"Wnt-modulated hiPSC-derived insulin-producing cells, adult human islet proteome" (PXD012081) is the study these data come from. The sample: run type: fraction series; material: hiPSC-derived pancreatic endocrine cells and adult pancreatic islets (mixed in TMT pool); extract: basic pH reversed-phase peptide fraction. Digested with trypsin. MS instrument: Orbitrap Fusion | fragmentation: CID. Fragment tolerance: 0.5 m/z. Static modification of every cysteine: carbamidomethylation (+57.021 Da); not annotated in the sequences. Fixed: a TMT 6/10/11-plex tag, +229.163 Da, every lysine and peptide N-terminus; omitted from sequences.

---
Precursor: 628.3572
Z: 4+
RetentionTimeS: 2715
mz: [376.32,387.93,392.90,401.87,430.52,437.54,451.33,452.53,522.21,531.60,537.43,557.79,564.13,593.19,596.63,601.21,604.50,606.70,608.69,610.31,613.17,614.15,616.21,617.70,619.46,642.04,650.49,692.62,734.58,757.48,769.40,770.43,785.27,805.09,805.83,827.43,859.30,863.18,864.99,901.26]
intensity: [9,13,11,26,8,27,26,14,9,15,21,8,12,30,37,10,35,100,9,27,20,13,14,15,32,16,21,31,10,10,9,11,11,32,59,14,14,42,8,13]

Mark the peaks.
401.87 [b5(2+)], 451.33 [b6(2+)], 557.79 [y8(2+)], 601.21 [b3], 606.70 [y9(2+)], 650.49 [b10(2+)], 692.62 [y11(2+)], 734.58 [b12(2+)], 805.83 [y13(2+)]

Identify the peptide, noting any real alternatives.
RNTNSVPETAPAAIPETKR (near certain)

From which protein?
Double-stranded RNA-specific adenosine deaminase (ADAR, P55265), residues 367 to 385.

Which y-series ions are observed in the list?
y8, y9, y11 and y13.

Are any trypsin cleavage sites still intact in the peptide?
Missed after R1 and K18; count 2.